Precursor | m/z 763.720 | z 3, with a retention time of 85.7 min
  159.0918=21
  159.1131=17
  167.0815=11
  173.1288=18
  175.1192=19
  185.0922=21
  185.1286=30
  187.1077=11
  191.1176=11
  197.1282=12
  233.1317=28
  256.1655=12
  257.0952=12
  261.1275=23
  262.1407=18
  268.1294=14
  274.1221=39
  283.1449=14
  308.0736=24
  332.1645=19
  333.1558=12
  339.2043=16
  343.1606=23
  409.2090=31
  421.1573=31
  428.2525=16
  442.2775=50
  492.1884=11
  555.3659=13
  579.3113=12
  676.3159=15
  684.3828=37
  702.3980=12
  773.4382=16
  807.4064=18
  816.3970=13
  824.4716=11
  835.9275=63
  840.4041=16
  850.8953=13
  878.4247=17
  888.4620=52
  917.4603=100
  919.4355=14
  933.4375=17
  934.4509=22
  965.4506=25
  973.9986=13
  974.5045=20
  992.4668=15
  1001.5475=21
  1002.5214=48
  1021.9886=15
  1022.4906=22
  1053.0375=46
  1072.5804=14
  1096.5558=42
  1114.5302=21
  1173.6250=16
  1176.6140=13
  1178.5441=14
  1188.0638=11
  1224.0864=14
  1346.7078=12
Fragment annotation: y1 (175.1192), y11^2+ (684.3828), y14^2+ (835.9275), y15^2+ (917.4603), y16^2+ (973.9986), y17^2+ (1002.5214), y18^2+ (1053.0375), y19^2+ (1096.5558), b2 (185.0922), b4 (343.1606), b2-H2O (167.0815), b3-H2O (268.1294), y16^2+ isotope (974.5045)
Best match: PSTGIYGMDFFVVLNRPGYR (probable, 90%)
Modifications: none | Elemental formula: C106H157N27O28S | Theoretical neutral mass: 2288.1412 Da | Matched intensity: 33% | Bond coverage: 8 of 19 | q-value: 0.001 | Protein match: 50S ribosomal protein L5, chloroplastic (Esi_0175_0012, D7FN46) | Protein positions: 118-137 | Organism: Ectocarpus siliculosus | Measured neutral mass: 2288.138 Da | Order not fixed by the main ion series: G7-D9, F10-Y19

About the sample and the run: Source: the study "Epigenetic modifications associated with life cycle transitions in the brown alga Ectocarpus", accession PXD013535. Sample from Ectocarpus siliculosus. Conditions of this sample: strain: Ec32; material: histones from isolated nuclei; extract: acid-extracted histones, SDS-PAGE gel band, protease digest. The digest was prepared with trypsin. The mass spectrometer used was Q Exactive HF-X, with HCD as the fragmentation method.